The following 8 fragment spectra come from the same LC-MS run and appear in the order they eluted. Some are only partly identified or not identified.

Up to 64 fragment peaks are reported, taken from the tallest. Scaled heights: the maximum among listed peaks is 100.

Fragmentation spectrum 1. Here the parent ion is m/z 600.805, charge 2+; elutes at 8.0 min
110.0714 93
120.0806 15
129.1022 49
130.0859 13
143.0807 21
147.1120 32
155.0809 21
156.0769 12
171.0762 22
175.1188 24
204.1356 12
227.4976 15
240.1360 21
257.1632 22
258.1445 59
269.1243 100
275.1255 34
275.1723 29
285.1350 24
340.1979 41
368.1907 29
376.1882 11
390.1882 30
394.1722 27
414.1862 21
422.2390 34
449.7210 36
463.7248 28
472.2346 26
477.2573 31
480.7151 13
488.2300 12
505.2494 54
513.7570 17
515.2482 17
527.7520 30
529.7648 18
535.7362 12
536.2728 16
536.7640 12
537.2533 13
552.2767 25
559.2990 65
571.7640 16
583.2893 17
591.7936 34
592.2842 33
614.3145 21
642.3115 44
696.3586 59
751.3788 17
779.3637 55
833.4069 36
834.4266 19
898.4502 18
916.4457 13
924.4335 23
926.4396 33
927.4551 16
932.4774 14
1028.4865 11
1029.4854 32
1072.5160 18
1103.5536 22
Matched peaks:
  147.1120 y1+ +K
  275.1723 y2+ +Q
  422.2390 y3+ +F
  559.2990 y4+ +H
  696.3586 y5+ +H
  833.4069 y6+ +H
  932.4774 y7+ +V
  1103.5536 y9+ +GN
  552.2767 y9++
  155.0809 b2+ +PG
  269.1243 b3+ +N
  368.1907 b4+ +V
  505.2494 b5+ +H
  642.3115 b6+ +H
  779.3637 b7+ +H
  390.1882 b7++
  926.4396 b8+ +F
  463.7248 b8++
  527.7520 b9++ +Q
  129.1022 y1-H2O+
  130.0859 y1-NH3+
  257.1632 y2-H2O+
  258.1445 y2-NH3+
  1029.4854 y8-NH3+
  515.2482 y8-NH3++
  488.2300 b5-NH3+
  340.1979 a4+
  477.2573 a5+
  614.3145 a6+
  751.3788 a7+
  591.7936 precursor-H2O++
  592.2842 precursor-NH3++
  275.1255 int. HH
  285.1350 int. HF
  110.0714 imm. H
  120.0806 imm. F
Assignment: PGNVHHHFQK
How sure: confident
Alternatives: none in contention
Modifications: none | Molecular formula: C54H77N19O13 | Calculated mass: 1199.5948 Da | Intensity explained: 72%

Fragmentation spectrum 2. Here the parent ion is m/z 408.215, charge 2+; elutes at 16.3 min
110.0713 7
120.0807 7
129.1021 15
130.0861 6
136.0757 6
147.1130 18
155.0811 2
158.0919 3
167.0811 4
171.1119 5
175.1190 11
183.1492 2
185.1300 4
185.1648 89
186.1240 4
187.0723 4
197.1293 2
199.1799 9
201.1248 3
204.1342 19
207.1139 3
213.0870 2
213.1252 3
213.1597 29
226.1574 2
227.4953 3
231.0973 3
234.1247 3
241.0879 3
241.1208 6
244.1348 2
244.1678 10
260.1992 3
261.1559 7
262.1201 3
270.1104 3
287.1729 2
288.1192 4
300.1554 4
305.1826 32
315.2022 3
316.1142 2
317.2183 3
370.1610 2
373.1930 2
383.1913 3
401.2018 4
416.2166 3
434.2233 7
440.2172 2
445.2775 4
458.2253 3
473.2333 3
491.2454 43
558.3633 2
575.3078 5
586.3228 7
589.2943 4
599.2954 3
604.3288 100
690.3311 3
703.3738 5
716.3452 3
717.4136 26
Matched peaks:
  147.1130 y1+ +K
  260.1992 y2+ +L
  317.2183 y3+ +G
  575.3078 y5+ +EE
  690.3311 y6+ +D
  241.1208 b2+ +[+26.0157]-VD
  370.1610 b3+ +E
  129.1021 y1-H2O+
  130.0861 y1-NH3+
  213.1252 a2+
Assignment: [+26.0157]-VDEEGLK
How sure: tentative
Alternatives: none in contention

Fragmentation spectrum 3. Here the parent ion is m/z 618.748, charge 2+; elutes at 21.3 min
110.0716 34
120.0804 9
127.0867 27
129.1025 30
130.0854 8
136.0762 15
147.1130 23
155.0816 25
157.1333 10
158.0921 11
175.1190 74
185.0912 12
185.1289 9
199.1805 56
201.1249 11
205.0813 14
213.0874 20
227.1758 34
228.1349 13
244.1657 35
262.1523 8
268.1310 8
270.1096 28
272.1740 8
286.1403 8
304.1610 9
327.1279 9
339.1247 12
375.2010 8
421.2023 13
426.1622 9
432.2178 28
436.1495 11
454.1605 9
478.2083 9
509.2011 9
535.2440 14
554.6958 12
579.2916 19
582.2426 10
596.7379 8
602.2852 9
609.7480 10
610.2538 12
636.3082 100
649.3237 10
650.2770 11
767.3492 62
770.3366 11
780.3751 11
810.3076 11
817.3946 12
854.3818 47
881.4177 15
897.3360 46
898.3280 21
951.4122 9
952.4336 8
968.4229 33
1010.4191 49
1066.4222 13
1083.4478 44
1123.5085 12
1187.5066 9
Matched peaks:
  175.1190 y1+ +R
  304.1610 y2+ +E
  375.2010 y3+ +A
  432.2178 y4+ +G
  579.2916 y5+ +F
  636.3082 y6+ +G
  767.3492 y7+ +M
  854.3818 y8+ +S
  1066.4222 y10+ +DN[-17.0265]
  158.0921 y1-NH3+
  609.7480 precursor-H2O++
  120.0804 imm. F
  610.2538 precursor-H2O++ isotope
Assignment: GP[+15.9949]DN[-17.0265]SMGFGAER
How sure: leaning
Alternatives: none in contention

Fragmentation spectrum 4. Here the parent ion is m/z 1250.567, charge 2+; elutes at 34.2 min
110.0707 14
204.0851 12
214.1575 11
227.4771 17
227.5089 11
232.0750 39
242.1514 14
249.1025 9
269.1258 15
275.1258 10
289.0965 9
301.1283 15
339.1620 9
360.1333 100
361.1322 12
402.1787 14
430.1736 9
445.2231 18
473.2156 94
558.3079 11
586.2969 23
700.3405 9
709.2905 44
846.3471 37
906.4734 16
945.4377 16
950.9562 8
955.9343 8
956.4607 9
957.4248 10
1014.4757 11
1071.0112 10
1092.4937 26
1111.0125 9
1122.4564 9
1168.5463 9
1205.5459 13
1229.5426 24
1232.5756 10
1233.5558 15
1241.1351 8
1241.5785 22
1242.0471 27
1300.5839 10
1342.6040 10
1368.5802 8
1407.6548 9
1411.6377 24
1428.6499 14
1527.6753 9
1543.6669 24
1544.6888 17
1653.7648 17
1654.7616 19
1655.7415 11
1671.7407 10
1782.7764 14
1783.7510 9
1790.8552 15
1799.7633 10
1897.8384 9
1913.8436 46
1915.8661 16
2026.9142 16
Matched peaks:
  709.2905 y5+
  846.3471 y6+ +H
  945.4377 y7+ +V
  1092.4937 y8+ +F
  1229.5426 y9+ +H
  1300.5839 y10+ +A
  1428.6499 y11+ +Q
  1543.6669 y12+ +D
  1671.7407 y13+ +Q
  1799.7633 y14+ +Q
  1913.8436 y15+ +N
  957.4248 y15++
  2026.9142 y16+ +I
  232.0750 b2+ +AC[+57.0215]
  360.1333 b3+ +Q
  473.2156 b4+ +L
  586.2969 b5+ +I
  700.3405 b6+ +N
  956.4607 b8+ +QQ
  1407.6548 b12+
  1653.7648 b14+ +FV
  1790.8552 b15+ +H
  1411.6377 y11-NH3+
  1782.7764 y14-NH3+
  1205.5459 y19-H2O++
  955.9343 b16-NH3++
  445.2231 a4+
  558.3079 a5+
  242.1514 int. QL
  275.1258 int. HH
  289.0965 int. C[+57.0215]Q
  301.1283 int. HY
  402.1787 int. C[+57.0215]QL
  430.1736 int. HYE
  110.0707 imm. H
  1654.7616 b14+ isotope
Assignment: AC[+57.0215]QLINQQDQAHFVHHYENF picked at isotope +1
How sure: confident
Alternatives: none in contention
Modifications: carbamidomethylation on C2 | Molecular formula: C110H155N33O33S | Calculated mass: 2498.1186 Da | Intensity explained: 70% | Source protein: NAD(P)H oxidase (H2O2-forming) (DUOX2, E1BMS3) | Location: 1526-1545

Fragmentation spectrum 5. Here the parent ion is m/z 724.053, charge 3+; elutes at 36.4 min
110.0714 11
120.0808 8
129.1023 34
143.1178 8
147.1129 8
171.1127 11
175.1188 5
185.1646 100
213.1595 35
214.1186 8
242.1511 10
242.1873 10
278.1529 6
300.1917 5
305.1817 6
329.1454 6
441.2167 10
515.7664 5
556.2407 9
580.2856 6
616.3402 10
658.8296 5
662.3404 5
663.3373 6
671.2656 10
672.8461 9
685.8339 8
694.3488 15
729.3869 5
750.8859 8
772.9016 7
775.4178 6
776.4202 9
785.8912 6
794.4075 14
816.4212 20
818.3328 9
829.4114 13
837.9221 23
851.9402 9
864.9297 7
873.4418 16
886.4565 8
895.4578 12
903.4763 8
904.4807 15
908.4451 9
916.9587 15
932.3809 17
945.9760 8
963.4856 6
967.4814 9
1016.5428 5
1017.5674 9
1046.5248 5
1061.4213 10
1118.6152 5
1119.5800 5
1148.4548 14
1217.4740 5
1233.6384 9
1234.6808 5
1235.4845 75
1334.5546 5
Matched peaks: -
Assignment: no confident match

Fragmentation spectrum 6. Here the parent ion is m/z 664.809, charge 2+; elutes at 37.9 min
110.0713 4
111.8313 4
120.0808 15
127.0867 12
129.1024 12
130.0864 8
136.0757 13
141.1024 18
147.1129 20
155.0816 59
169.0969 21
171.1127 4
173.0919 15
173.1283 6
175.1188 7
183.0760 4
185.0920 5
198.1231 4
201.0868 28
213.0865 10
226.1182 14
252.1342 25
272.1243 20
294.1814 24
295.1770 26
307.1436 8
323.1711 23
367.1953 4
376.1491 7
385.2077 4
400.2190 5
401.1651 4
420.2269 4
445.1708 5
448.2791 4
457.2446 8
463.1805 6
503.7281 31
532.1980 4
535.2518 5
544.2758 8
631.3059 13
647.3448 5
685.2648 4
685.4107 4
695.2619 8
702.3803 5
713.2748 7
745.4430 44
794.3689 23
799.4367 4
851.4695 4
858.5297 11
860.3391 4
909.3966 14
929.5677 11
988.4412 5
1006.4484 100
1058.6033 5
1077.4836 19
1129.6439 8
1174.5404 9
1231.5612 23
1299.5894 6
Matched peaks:
  147.1129 y1+ +K
  294.1814 y2+ +F
  457.2446 y3+ +Y
  544.2758 y4+ +S
  631.3059 y5+ +S
  794.3689 y6+ +Y
  909.3966 y7+ +D
  1006.4484 y8+ +P
  503.7281 y8++
  1077.4836 y9+ +A
  1174.5404 y10+ +P
  1231.5612 y11+ +G
  155.0816 b2+ +PG
  252.1342 b3+ +P
  323.1711 b4+ +A
  420.2269 b5+ +P
  535.2518 b6+ +D
  129.1024 y1-H2O+
  130.0864 y1-NH3+
  988.4412 y8-H2O+
  127.0867 a2+
  295.1770 a4+
  141.1024 int. PA-CO
  169.0969 int. PA
  185.0920 int. PD-CO
  213.0865 int. PD
  226.1182 int. GPA
  376.1491 int. PDY
  463.1805 int. PDYS
  713.2748 int. PDYSSY
  120.0808 imm. F
  136.0757 imm. Y
Assignment: PGPAPDYSSYFK
How sure: confident
Alternatives: none in contention
Modifications: none | Molecular formula: C63H85N13O19 | Calculated mass: 1327.6085 Da | Intensity explained: 70%

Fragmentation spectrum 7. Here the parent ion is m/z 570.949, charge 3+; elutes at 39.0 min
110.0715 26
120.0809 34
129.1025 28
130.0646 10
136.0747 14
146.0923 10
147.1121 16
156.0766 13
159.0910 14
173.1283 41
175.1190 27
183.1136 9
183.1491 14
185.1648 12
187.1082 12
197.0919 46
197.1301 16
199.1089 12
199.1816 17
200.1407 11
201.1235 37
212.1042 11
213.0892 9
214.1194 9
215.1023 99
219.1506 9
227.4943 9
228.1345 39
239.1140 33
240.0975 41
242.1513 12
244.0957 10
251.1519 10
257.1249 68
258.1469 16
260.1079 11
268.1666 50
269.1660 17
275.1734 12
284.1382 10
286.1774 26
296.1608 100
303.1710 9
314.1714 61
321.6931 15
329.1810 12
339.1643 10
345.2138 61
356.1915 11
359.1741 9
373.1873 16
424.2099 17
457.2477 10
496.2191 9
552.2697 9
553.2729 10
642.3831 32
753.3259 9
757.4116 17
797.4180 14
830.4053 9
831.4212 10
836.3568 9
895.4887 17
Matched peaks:
  147.1121 y1+ +K
  345.2138 y3+ +PT
  642.3831 y6+ +PTV
  321.6931 y6++
  757.4116 y7+ +D
  212.1042 b2+ +NP
  753.3259 b6+
  129.1025 y1-H2O+
  836.3568 b7-H2O+
  159.0910 imm. W
Assignment: NPEPWETVDPTVPTK picked at isotope +1
How sure: leaning
Alternatives: none in contention

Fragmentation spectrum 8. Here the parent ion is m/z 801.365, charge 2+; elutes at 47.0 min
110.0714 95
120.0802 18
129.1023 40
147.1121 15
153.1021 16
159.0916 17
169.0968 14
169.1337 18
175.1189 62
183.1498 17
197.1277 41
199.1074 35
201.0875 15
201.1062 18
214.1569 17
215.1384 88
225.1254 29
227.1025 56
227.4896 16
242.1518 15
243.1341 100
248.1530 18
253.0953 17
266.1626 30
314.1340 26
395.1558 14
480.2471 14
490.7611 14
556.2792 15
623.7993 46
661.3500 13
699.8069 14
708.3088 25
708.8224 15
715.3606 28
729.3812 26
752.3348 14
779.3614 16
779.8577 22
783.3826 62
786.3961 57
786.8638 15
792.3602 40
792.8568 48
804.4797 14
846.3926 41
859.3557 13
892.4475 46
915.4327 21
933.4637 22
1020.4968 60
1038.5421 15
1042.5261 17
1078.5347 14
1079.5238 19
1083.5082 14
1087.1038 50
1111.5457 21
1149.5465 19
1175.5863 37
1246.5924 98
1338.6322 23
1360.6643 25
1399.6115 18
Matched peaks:
  175.1189 y1+ +R
  661.3500 y5+
  708.3088 y11++
  1020.4968 y8-H2O+
  1149.5465 y9-H2O+
  699.8069 y11-NH3++
  169.0968 b2-H2O+
  792.3602 precursor-H2O++
  792.8568 precursor-NH3++
  120.0802 imm. F
Assignment: VSPEEFTEIMNQR and a sodium ion in place of a proton (+21.982 Da), position not fixed by the fragments
How sure: tentative
Alternatives: none in contention

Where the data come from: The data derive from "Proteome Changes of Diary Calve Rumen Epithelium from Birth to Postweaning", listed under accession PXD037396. Sample organism: Bos taurus. The study follows how the rumen epithelium of dairy calves changes in protein make-up from birth to after weaning. Male Holstein calves were sampled at day 0, 30, 60 and 90 of age, five per age. Their rumen epithelium was profiled by label-free shotgun proteomics. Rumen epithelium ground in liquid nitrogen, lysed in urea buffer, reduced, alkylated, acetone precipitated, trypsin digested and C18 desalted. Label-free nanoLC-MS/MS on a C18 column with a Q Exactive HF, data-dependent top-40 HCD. Cleaved with trypsin. Measured on Q Exactive HF (HCD).